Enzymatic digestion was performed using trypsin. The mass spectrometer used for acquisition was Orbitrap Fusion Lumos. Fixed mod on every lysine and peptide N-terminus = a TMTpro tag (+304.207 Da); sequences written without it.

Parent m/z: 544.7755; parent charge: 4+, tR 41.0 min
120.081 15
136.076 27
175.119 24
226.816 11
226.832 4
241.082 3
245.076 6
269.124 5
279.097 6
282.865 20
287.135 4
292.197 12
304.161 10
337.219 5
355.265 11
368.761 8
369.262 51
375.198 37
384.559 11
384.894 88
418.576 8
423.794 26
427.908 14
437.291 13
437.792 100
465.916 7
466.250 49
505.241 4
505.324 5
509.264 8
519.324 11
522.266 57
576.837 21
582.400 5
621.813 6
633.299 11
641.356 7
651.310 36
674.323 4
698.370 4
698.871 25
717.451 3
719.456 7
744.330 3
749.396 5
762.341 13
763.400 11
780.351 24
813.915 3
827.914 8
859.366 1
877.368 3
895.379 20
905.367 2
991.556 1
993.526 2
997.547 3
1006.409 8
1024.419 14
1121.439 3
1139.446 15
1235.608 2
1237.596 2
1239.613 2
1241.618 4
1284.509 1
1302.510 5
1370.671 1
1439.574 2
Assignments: 175.12 (y1 +R), 304.16 (y2 +E), 375.20 (y3 +A), 522.27 (y4 +F), 651.31 (y5 +E), 780.35 (y6 +E), 895.38 (y7 +D), 1024.42 (y8 +E), 1139.45 (y9 +D), 1302.51 (y10 +Y), 1439.57 (y11 +H), 369.26 (b1²⁺ +K), 437.79 (b2²⁺ +H), 292.20 (b2³⁺), 519.32 (b3²⁺ +Y), 576.84 (b4²⁺ +D), 384.89 (b4³⁺), 641.36 (b5²⁺ +E), 427.91 (b5³⁺), 698.87 (b6²⁺ +D), 466.25 (b6³⁺), 763.40 (b7²⁺ +E), 509.26 (b7³⁺), 827.91 (b8²⁺ +E), 287.14 (y2-NH3), 505.24 (y4-NH3), 633.30 (y5-H2O), 762.34 (y6-H2O), 877.37 (y7-H2O), 1006.41 (y8-H2O), 1121.44 (y9-H2O), 1284.51 (y10-H2O), 245.08 (int. DE), 279.10 (int. YD), 120.08 (F immonium), 136.08 (Y immonium)
Best candidate: KHYDEDEEFAER
Estimated confidence: 0.99
Modified residues: only the fixed ones | Elemental formula: C83[13C]14H144N20[15N]4O32 | Error: -0.0 ppm | Share of listed intensity explained: 79% | Cleavages seen: 11 of 11 | Order taken from the database: none